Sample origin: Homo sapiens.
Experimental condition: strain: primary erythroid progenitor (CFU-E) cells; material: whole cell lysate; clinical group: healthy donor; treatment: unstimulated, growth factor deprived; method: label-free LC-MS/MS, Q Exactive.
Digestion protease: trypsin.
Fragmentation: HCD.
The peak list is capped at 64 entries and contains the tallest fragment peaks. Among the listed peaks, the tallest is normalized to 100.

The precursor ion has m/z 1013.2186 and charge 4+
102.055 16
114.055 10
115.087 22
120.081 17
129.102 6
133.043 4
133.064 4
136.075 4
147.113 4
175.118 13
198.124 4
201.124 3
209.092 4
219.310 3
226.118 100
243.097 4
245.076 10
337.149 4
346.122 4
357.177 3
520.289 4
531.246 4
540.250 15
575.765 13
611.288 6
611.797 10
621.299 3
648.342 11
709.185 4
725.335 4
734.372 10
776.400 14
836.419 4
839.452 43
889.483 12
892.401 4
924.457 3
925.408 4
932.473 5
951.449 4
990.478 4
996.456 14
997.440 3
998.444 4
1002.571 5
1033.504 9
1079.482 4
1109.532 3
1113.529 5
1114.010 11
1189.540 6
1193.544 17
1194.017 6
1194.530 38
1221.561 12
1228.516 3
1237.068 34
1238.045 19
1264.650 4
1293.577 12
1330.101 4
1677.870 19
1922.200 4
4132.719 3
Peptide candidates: {"[Carbamyl]-AEPQPPSGGLTDEAALSC[Carbamidomethyl]C[Carbamidomethyl]SDADPSTKDFLLQQTMLR": 0.90}
PTMs: carbamylation on the N-terminus, carbamidomethylation on C18 and carbamidomethylation on C19
Formula: C168H269N47O63S3
Error: +0.0 ppm
Intensity explained: 44%
Backbone bonds with an ion: 15 of 36
Fragment annotation: 175.118 (y1+); 520.289 (y4+); 648.342 (y5+); 776.400 (y6+); 889.483 (y7+); 1002.571 (y8+); 1264.650 (y10+); 1677.870 (y14+); 839.452 (y14++); 932.473 (y16++); 1033.504 (y18++); 1113.529 (y19++); 1237.068 (y21++); 1293.577 (y22++); 1194.530 (y33+++); 1193.544 (b12+); 1228.516 (y21-NH3++); 346.122 (int(TDE)); 102.055 (imm E); 120.081 (imm F); 133.043 (imm C(cam))